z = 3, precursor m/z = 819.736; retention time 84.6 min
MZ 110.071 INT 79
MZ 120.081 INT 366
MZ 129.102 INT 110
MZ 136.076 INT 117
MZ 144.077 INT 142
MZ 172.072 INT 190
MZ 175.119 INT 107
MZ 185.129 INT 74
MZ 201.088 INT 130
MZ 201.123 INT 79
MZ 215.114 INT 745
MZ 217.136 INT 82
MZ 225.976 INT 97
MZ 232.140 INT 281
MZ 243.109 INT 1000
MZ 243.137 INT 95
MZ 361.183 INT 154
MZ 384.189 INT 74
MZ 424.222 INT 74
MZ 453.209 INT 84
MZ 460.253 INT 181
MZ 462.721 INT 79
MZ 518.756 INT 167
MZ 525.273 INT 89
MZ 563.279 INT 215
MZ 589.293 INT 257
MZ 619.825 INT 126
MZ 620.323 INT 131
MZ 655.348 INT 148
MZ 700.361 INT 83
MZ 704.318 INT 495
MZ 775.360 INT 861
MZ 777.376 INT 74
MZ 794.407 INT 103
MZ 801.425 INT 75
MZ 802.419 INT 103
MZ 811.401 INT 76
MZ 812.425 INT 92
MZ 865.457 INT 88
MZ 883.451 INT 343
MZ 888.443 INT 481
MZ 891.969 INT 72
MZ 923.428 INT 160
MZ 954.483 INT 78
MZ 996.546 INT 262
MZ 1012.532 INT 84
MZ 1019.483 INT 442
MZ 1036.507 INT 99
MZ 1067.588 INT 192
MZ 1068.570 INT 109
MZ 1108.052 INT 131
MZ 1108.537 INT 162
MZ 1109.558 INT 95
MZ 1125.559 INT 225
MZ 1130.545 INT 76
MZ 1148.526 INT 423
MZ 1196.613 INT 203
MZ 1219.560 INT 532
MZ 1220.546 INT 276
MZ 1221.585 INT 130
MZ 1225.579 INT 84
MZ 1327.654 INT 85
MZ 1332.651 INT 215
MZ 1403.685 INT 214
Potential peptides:
- [Carbamidomethyl]-NAPSPAATSSLAIAEMIADEVEGR [55%]
Measured neutral mass: 2456.186 Da
Ion assignments:
* 144.077 = a1
* 172.072 = b1
* 175.119 = y1
* 185.129 = LA internal
* 201.088 = AE internal
* 201.123 = SL internal
* 215.114 = a2
* 232.140 = y2
* 243.109 = b2
* 361.183 = y3
* 424.222 = PSPAA internal
* 460.253 = y4
* 589.293 = y5
* 704.318 = y6
* 775.360 = y7
* 888.443 = y8
* 923.428 = b10-H2O
* 1019.483 = y9
* 1036.507 = b11-H2O
* 1108.052 = y22++
* 1108.537 = b12-NH3
* 1125.559 = b12
* 1148.526 = y10
* 1219.560 = y11
* 1332.651 = y12
* 1403.685 = y13

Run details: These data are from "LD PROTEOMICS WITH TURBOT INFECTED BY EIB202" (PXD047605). Organism: Scophthalmus maximus. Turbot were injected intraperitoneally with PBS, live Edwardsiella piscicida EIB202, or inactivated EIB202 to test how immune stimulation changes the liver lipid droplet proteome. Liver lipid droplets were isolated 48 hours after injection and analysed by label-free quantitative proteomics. Sample details: material: liver lipid droplets; time: 48 hours post-injection; treatment: PBS injection (control). The proteins were cleaved with trypsin. These are HCD spectra acquired on Q Exactive HF.